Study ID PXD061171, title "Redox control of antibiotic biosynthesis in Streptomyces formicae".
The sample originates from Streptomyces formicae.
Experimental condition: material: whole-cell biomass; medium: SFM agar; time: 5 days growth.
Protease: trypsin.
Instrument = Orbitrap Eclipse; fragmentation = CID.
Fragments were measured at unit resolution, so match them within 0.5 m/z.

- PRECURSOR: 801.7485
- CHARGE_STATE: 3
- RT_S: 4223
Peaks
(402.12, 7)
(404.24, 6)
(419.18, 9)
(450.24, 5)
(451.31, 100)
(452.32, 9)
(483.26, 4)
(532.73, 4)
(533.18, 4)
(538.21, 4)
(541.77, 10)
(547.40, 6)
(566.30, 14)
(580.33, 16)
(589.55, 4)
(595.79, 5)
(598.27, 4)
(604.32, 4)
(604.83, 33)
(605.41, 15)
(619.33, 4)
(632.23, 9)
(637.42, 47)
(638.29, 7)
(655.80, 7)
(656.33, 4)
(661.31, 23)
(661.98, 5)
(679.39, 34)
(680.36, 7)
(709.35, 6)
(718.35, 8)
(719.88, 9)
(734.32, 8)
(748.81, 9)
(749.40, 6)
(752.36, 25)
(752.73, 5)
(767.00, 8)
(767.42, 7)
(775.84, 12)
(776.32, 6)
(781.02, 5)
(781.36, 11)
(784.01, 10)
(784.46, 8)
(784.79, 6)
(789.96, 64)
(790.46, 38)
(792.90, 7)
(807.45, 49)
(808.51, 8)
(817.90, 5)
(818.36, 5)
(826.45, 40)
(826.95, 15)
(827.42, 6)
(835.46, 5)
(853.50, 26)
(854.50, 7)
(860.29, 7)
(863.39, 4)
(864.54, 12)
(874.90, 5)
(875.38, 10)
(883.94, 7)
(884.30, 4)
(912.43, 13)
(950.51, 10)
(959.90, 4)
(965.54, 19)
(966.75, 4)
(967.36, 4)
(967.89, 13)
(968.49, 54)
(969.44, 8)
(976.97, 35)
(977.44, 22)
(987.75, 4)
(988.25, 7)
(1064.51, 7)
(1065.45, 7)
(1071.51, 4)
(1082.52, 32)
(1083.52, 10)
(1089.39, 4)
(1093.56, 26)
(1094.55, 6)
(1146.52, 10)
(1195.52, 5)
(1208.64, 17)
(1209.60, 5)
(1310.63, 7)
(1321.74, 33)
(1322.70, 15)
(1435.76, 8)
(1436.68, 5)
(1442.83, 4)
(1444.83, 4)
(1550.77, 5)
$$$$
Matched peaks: 451.31 [y1 +K[+304.2071]], 580.33 [y2 +E], 637.42 [y3 +G], 752.36 [y4 +D], 853.50 [y5 +T], 968.49 [y6 +D], 1082.52 [y7 +N], 541.77 [y7 2+], 1195.52 [y8 +L], 598.27 [y8 2+], 1310.63 [y9 +D], 655.80 [y9 2+], 719.88 [y10 2+ +Q], 419.18 [b1 +[+304.2071]-N], 566.30 [b2 +F], 679.39 [b3 +L], 807.45 [b4 +Q], 864.54 [b5 +G], 965.54 [b6 +T], 1093.56 [b7 +Q], 1208.64 [b8 +D], 604.83 [b8 2+], 1321.74 [b9 +L], 1435.76 [b10 +N], 718.35 [b10 2+], 1550.77 [b11 +D], 775.84 [b11 2+], 826.45 [b12 2+ +T], 883.94 [b13 2+ +D], 912.43 [b14 2+ +G], 976.97 [b15 2+ +E], 619.33 [y3-H2O], 835.46 [y5-H2O], 950.51 [y6-H2O], 1064.51 [y7-H2O], 1065.45 [y7-NH3], 789.96 [y12-H2O 2+], 767.00 [b11-H2O 2+], 967.89 [b15-H2O 2+], 661.31 [b9 2+ or b3-H2O], 875.38 [b13-H2O 2+ or b13-NH3 2+], 452.32 [y1 M+1], 638.29 [y3 M+1], 680.36 [b3 M+1], 808.51 [b4 M+1], 854.50 [y5 M+1], 969.44 [y6 M+1], 1083.52 [y7 M+1], 1094.55 [b7 M+1], 1209.60 [b8 M+1], 1322.70 [b9 M+1], 1436.68 [b10 M+1]
Peptide call: [+304.2071]-NFLQGTQDLNDTDGEK[+304.2071] (confidence 99%)
Error: +1.1 ppm; Intensity explained: 74%; Bond coverage: 15 of 15; Neutral mass: 2402.224 Da